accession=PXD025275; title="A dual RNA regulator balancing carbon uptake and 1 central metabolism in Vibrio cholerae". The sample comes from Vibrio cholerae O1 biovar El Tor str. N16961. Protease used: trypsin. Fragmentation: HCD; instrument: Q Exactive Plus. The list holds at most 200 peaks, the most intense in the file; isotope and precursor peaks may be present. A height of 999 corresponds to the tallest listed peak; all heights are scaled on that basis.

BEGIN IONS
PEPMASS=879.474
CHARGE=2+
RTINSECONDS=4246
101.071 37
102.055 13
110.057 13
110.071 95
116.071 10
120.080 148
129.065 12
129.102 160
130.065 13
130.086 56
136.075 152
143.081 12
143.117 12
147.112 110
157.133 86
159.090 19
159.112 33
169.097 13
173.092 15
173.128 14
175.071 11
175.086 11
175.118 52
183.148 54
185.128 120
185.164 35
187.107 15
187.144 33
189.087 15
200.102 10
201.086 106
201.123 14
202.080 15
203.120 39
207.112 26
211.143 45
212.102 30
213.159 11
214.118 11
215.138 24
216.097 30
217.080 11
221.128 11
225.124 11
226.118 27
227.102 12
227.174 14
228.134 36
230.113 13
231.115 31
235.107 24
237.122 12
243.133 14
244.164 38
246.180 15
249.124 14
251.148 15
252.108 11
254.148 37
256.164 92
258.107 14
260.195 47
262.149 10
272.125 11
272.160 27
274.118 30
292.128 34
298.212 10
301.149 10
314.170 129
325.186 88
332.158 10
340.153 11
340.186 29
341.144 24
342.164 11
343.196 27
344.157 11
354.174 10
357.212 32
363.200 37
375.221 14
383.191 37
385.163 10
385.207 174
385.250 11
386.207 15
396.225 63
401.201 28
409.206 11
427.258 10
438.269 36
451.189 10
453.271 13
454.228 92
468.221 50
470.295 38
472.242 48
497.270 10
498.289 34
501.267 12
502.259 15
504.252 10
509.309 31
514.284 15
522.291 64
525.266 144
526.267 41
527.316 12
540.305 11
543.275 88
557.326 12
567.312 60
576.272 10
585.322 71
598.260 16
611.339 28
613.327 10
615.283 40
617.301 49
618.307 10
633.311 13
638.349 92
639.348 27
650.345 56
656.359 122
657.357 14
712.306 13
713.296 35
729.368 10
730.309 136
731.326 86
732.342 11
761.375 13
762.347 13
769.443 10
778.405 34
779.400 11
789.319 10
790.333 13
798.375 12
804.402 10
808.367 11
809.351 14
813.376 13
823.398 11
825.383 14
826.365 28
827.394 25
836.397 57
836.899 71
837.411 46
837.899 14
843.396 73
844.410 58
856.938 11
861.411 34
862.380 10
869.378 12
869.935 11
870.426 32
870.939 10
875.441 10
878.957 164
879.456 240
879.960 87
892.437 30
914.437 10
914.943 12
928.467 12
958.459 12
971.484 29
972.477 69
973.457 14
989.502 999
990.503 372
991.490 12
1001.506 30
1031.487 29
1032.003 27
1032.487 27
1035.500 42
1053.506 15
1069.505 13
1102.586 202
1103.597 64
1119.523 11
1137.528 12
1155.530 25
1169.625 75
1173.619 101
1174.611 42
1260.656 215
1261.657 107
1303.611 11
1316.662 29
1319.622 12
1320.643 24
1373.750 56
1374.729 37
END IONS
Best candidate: AIAELSAIPNQQFDLK
Confidence: 0.99
Bonds covered: 13 of 15
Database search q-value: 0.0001
Observed mass: 1756.933 Da
Stretches of unproven order: A1-I2, P9-N10
Peak labels: 147.112 = y1, 260.195 = y2, 375.221 = y3, 522.291 = y4, 650.345 = y5, 778.405 = y6, 989.502 = y8, 1102.586 = y9, 1173.619 = y10, 1260.656 = y11, 1373.750 = y12, 185.128 = b2, 256.164 = b3, 385.207 = b4, 498.289 = b5, 585.322 = b6, 656.359 = b7, 769.443 = b8, 129.102 = y1-H2O, 130.086 = y1-NH3, 357.212 = y3-H2O, 761.375 = y6-NH3, 971.484 = y8-H2O, 972.477 = y8-NH3, 567.312 = b6-H2O, 638.349 = b7-H2O, 157.133 = a2, 470.295 = a5, 557.326 = a6, 173.092 = int AE-CO, 173.128 = int LS-CO, 183.148 = int IP-CO, 201.086 = int AE, 201.123 = int LS, 211.143 = int IP, 212.102 = int PN, 215.138 = int EL-CO, 225.124 = int EL-H2O, 243.133 = int EL, 254.148 = int LSA-H2O, 272.160 = int LSA, 314.170 = int IAE, 325.186 = int IPN, 396.225 = int AIPN, 401.201 = int AELS, 468.221 = int PNQQ, 615.283 = int PNQQF, 730.309 = int PNQQFD, 101.071 = Q immonium, 102.055 = E immonium, 120.080 = F immonium, 386.207 = b4 13C, 639.348 = b7-H2O 13C, 657.357 = b7 13C, 990.503 = y8 13C, 1103.597 = y9 13C, 1261.657 = y11 13C